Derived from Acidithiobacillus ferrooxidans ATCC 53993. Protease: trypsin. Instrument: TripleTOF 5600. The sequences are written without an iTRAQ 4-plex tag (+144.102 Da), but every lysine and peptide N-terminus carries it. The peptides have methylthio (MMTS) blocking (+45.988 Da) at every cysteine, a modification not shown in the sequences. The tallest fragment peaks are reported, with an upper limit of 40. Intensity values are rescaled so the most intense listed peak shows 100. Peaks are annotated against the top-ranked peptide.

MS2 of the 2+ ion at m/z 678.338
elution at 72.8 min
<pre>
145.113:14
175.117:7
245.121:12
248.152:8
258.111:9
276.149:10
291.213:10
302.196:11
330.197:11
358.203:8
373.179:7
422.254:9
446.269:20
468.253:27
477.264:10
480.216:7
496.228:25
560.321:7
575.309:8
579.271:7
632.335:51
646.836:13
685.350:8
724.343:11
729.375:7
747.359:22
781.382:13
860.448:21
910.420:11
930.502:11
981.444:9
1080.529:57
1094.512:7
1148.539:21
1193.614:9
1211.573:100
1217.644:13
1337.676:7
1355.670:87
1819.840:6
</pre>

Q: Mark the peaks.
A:
  175.117 y1 +R
  446.269 y4 +ALS
  575.309 y5 +E
  632.335 y6 +G
  747.359 y7 +D
  860.448 y8 +I
  1080.529 y10 +GY
  276.149 b1 +M
  496.228 b3 +GY
  724.343 b5 +ID
  781.382 b6 +G
  910.420 b7 +E
  981.444 b8 +A
  1094.512 b9 +L
  245.121 y2-NH3
  358.203 y3-NH3
  248.152 a1
  1355.670 p

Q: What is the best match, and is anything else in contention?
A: MGYIDGEALSR
Assignment confidence: 99%